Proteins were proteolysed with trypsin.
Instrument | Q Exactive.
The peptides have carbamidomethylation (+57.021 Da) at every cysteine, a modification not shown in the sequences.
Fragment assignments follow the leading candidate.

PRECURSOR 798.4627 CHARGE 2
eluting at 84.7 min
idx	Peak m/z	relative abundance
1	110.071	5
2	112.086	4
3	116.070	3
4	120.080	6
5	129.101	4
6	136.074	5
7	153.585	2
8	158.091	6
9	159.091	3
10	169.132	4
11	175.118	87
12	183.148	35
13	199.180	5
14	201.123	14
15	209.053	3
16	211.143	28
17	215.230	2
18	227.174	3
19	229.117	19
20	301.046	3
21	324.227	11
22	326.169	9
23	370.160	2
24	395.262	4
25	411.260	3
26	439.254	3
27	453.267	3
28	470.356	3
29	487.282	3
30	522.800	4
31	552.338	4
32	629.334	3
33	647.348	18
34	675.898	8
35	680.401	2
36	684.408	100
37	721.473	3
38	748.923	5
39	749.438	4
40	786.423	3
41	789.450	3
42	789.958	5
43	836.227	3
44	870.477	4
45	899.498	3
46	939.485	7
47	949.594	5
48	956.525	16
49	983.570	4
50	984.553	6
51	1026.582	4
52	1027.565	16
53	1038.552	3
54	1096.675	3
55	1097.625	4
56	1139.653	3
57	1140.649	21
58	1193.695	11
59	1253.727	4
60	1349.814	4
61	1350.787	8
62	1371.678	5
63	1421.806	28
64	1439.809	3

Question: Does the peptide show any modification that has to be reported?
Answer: No modification to report.

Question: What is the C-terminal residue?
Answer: Residue: arginine (R).

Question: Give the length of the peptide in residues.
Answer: Residues: 14.

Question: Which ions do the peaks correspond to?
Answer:
ion	m/z
immonium R-NH3	112.09
immonium F	120.08
y1-NH3	158.09
y1	175.12
int. PI-CO	183.15
int. IL-CO	199.18
a2	201.12
int. PI	211.14
int. IL	227.17
b2	229.12
int. PIL	324.23
b3	326.17
int. PILA	395.26
a4	411.26
b4	439.25
int. EPIL	453.27
y8 2+	487.28
y9 2+	522.80
b5	552.34
y5-H2O	629.33
y5	647.35
y12-NH3 2+	675.90
b7	680.40
y12 2+	684.41
y13 2+	748.92
y6-NH3	786.42
p-H2O 2+	789.45
p-NH3 2+	789.96
y7-NH3	899.50
y8-NH3	956.53
y9-H2O	1026.58
y9-NH3	1027.57
y10-H2O	1139.65
y10-NH3	1140.65
y11-NH3	1253.73
y12-H2O	1349.81
y12-NH3	1350.79
b13	1421.81

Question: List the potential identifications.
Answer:
1. VEPILAGLRPLFDR (very strong)

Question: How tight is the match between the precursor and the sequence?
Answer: The theoretical value, m/z 798.4670, yields a relative error of -5.4 ppm.

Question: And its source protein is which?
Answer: Nitrogen regulatory protein P-II (NITMOv2_3003, A0A0K2GEN6), residues 67 to 80.

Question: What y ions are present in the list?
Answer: y1, y5, y8, y9, y12 and y13.

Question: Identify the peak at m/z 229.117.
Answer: At m/z 229.117 the ion is b2, which denotes the first 2 residues (VE), charge 1+.